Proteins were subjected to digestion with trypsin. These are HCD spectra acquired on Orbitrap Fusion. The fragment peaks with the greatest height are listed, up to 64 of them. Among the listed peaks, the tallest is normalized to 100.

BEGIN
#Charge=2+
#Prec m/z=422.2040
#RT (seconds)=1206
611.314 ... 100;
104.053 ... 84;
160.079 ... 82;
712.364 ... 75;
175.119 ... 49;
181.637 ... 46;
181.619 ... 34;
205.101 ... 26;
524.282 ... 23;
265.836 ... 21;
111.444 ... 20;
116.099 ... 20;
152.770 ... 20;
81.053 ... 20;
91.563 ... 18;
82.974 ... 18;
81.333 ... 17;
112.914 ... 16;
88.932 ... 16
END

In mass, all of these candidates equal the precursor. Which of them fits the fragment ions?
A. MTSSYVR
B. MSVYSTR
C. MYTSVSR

Answer A: MTSSYVR.

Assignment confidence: almost certain
Fragment matches: 175.119 is y1; 524.282 is y4; 611.314 is y5; 712.364 is y6; 205.101 is a2; 104.053 is immonium M